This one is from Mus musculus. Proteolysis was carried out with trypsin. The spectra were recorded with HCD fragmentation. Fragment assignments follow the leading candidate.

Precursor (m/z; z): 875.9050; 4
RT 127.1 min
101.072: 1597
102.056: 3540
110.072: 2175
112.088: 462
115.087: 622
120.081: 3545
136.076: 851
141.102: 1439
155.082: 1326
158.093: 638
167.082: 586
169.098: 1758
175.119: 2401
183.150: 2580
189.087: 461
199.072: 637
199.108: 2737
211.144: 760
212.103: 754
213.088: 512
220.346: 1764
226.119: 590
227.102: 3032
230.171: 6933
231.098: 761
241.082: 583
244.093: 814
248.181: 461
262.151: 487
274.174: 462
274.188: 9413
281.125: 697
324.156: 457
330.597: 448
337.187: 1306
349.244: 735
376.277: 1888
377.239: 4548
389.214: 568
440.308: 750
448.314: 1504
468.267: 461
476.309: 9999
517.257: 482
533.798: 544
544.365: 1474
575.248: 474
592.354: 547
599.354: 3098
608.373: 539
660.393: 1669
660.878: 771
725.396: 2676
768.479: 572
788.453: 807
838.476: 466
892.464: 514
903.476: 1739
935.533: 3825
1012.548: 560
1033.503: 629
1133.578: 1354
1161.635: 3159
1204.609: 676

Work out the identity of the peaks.
  175.119 y1
  274.188 y2
  389.214 y3
  599.354 y5
  1033.503 y9
  517.257 y9++
  377.239 b1
  476.309 b2
  660.393 b4
  788.453 b5
  903.476 b6
  1133.578 b8
  1204.609 b9
  158.093 y1-NH3
  725.396 y7-H3PO4
  838.476 y8-H3PO4
  935.533 y9-H3PO4
  468.267 y9-H3PO4++
  1161.635 y11-H3PO4
  349.244 a1
  448.314 a2
  155.082 int. GP
  183.150 int. PL-CO
  199.108 int. EP-CO
  211.144 int. PL
  212.103 int. GPG
  213.088 int. TE-H2O
  227.102 int. EP
  231.098 int. TE
  244.093 int. QD
  324.156 int. PEP
  575.248 int. PGGSFE
  101.072 Imm-Q
  102.056 Imm-E
  112.088 Imm-R-NH3
  120.081 Imm-F
  230.171 cleaved tag

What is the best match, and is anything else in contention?
[TMT6plex]-FVPSQDTEAGSDM[Oxidation]GPGGSFEPEPLGS[Phospho]PLDVR [0.99]

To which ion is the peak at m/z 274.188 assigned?
It is y2 at m/z 274.188: the last 2 residues (VR), charge 1+.

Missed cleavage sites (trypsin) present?
Missed sites: 0.

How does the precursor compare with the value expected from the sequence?
The calculated m/z comes out at 875.8996, for an error of +6.1 ppm.

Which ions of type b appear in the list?
b1, b2, b4, b5, b6, b8 and b9.